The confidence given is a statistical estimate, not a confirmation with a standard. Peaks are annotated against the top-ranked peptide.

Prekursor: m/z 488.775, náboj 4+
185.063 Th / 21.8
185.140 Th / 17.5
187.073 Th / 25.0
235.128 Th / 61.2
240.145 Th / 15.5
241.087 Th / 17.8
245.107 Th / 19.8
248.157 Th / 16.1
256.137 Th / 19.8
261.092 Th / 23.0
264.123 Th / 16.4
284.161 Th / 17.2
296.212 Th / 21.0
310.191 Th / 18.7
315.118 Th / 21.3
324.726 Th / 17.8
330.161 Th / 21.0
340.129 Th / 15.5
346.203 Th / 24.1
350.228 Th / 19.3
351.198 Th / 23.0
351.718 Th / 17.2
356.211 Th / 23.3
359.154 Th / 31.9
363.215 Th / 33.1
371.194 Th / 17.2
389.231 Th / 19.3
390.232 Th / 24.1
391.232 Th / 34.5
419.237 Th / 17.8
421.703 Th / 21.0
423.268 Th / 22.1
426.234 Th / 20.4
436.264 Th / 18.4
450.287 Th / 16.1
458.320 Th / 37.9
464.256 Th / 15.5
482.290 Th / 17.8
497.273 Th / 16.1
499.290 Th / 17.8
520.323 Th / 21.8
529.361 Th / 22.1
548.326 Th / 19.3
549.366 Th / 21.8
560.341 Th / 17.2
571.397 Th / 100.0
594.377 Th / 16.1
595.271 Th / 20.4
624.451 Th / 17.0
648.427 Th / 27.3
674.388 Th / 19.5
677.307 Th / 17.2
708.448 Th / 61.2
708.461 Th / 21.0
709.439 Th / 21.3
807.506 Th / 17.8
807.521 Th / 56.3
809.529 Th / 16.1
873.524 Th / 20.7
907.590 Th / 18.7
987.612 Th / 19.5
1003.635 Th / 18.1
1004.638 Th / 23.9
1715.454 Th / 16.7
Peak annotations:
ion	m/z
y5	571.397
y6	708.448
y7	807.521
y9	1003.635
Ranking:
1) DDPHKTPASPVVHIRGLI: tentative, 60%

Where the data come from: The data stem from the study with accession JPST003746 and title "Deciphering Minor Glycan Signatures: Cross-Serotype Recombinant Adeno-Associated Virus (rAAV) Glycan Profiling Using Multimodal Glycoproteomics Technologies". The study profiles minor glycan signatures in recombinant adeno-associated virus preparations across serotypes using lectin microarrays and LC-MS/MS glycoproteomics. Runs compare Urtica dioica lectin (UDA) single-step protein-level enrichment with UDA protein/glycopeptide dual enrichment around Asp-N digestion, on vectors of different serotypes including empty capsids. Protease for the digest: Asp-N. Acquired on timsTOF fleX MALDI-2.